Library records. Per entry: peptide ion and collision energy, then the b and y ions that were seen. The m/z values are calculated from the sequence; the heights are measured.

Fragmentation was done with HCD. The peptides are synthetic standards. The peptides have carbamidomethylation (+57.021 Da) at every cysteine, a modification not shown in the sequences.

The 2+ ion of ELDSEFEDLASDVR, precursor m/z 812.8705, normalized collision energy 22
<peak mz="1051.505" i="999"/> y9
<peak mz="476.246" i="659"/> y4
<peak mz="904.437" i="659"/> y8
<peak mz="547.283" i="639"/> y5
<peak mz="775.394" i="619"/> y7
<peak mz="274.187" i="340"/> y2
<peak mz="1382.607" i="320"/> y12
<peak mz="574.235" i="280"/> b5
<peak mz="660.367" i="240"/> y6
<peak mz="1267.580" i="230"/> y11
<peak mz="243.134" i="190"/> b2
<peak mz="1180.548" i="190"/> y10
<peak mz="175.119" i="170"/> y1
<peak mz="389.214" i="170"/> y3
<peak mz="721.304" i="160"/> b6
<peak mz="1149.495" i="130"/> b10
<peak mz="1078.458" i="120"/> b9
<peak mz="358.161" i="110"/> b3
<peak mz="850.346" i="110"/> b7
<peak mz="445.193" i="100"/> b4
<peak mz="965.373" i="90"/> b8
<peak mz="691.807" i="80"/> y12 2+
<peak mz="634.294" i="40"/> y11 2+
<peak mz="748.349" i="40"/> y13 2+
<peak mz="1351.554" i="40"/> b12
<peak mz="1236.527" i="30"/> b11
<peak mz="526.256" i="20"/> y9 2+
<peak mz="590.778" i="20"/> y10 2+
<peak mz="1450.622" i="20"/> b13

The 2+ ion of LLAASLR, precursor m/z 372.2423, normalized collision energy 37
<peak mz="517.309" i="999"/> y5
<peak mz="175.119" i="519"/> y1
<peak mz="446.272" i="250"/> y4
<peak mz="630.393" i="240"/> y6
<peak mz="227.175" i="150"/> b2
<peak mz="375.235" i="90"/> y3
<peak mz="288.203" i="60"/> y2

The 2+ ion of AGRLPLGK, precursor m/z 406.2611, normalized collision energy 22
<peak mz="608.388" i="999"/> b6
<peak mz="665.409" i="799"/> b7
<peak mz="204.134" i="609"/> y2
<peak mz="147.113" i="320"/> y1
<peak mz="398.251" i="220"/> b4
<peak mz="414.271" i="110"/> y4
<peak mz="248.156" i="90"/> b5 2+
<peak mz="527.355" i="70"/> y5
<peak mz="285.167" i="60"/> b3
<peak mz="370.742" i="50"/> y7 2+
<peak mz="304.698" i="40"/> b6 2+
<peak mz="317.218" i="40"/> y3
<peak mz="333.208" i="40"/> b7 2+
<peak mz="495.304" i="30"/> b5
<peak mz="342.232" i="20"/> y6 2+
<peak mz="129.066" i="10"/> b2
<peak mz="740.478" i="10"/> y7

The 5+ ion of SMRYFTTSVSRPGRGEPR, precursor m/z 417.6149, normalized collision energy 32
<peak mz="467.252" i="999"/> y13 3+
<peak mz="433.569" i="869"/> y12 3+
<peak mz="272.172" i="839"/> y2
<peak mz="399.886" i="589"/> y11 3+
<peak mz="175.119" i="340"/> y1
<peak mz="375.181" i="230"/> b3
<peak mz="538.244" i="160"/> b4
<peak mz="384.709" i="110"/> y7 2+
<peak mz="370.876" i="90"/> y10 3+
<peak mz="685.313" i="90"/> b5
<peak mz="458.236" i="80"/> y4
<peak mz="516.274" i="80"/> y14 3+
<peak mz="599.326" i="70"/> y11 2+
<peak mz="219.080" i="50"/> b2
<peak mz="337.853" i="50"/> y9 3+
<peak mz="506.276" i="50"/> y9 2+
<peak mz="649.850" i="30"/> y12 2+
<peak mz="188.094" i="20"/> b3 2+
<peak mz="401.214" i="20"/> y3
<peak mz="570.629" i="20"/> y15 3+
<peak mz="393.684" i="10"/> b6 2+
<peak mz="700.374" i="10"/> y13 2+

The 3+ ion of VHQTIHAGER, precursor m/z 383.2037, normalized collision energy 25
<peak mz="432.220" i="999"/> y4
<peak mz="237.135" i="635"/> b2
<peak mz="285.143" i="605"/> y5 2+
<peak mz="456.238" i="484"/> y8 2+
<peak mz="361.183" i="454"/> y3
<peak mz="524.768" i="454"/> y9 2+
<peak mz="569.279" i="303"/> y5
<peak mz="358.696" i="212"/> b6 2+
<peak mz="175.119" i="121"/> y1
<peak mz="392.209" i="121"/> y7 2+
<peak mz="579.325" i="91"/> b5
<peak mz="783.411" i="91"/> y7
<peak mz="682.363" i="61"/> y6